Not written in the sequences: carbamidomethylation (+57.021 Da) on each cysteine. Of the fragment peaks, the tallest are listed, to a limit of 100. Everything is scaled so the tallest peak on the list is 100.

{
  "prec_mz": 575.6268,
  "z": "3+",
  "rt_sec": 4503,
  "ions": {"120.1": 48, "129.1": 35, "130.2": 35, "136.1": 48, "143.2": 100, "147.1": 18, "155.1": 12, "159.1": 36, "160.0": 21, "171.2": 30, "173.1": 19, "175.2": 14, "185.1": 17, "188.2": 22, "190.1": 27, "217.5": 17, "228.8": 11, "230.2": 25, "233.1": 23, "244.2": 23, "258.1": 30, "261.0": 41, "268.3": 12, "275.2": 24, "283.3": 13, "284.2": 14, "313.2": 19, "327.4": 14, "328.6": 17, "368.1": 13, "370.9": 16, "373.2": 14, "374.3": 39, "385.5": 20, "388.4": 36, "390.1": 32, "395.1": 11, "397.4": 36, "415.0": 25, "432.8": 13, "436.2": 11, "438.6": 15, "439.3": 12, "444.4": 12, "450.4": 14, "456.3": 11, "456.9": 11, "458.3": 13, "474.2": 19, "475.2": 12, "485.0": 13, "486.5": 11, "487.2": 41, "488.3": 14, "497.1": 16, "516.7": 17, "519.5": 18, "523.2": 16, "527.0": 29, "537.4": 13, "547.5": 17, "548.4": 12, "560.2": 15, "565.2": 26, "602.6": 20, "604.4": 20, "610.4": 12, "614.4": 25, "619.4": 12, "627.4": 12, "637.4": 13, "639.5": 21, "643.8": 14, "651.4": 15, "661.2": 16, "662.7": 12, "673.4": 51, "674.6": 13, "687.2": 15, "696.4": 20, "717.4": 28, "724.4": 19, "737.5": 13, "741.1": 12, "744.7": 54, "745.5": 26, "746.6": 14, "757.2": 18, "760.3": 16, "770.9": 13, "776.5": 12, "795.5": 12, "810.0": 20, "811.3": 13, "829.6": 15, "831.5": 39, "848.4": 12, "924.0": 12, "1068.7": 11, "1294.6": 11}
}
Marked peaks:
| m/z | ion |
|---|---|
| 147.1 | y1 |
| 275.2 | y2 |
| 374.3 | y3 |
| 487.2 | y4 |
| 673.4 | y5 |
| 744.7 | y6 |
| 831.5 | y7 |
| 1294.6 | y11 |
| 171.2 | b2 |
| 268.3 | b3 |
| 560.2 | b5 |
| 527.0 | b10^2 |
| 129.1 | y1-18 |
| 258.1 | y2-17 |
| 143.2 | a2 |
| 136.1 | immonium Y |
| 159.1 | immonium W |
| 488.3 | y4 isotope |
| 674.6 | y5 isotope |
| 745.5 | y6 isotope |
ID: GIPYEGNYSAWLVQK (firm)
PTMs: none
Calculated mass: 1723.8570 Da
Precursor mass error: +0.9 ppm
Explained intensity: 32%
Backbone bonds with an ion: 11 of 14
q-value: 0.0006
Source protein: Energy-dependent translational throttle protein EttA (ettA, A0A1S1P0Y7)
Position in protein: 232-246
Species: Methylorubrum extorquens

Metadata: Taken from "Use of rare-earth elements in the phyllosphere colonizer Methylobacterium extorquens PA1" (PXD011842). Sample from Methylorubrum extorquens PA1. Sample details: strain: PA1; material: bacterial cells. The proteins were cleaved with trypsin. The fragmentation method was HCD, and the measurements were made on Orbitrap Fusion. Fragment masses are of low resolution, good to about 0.5 m/z.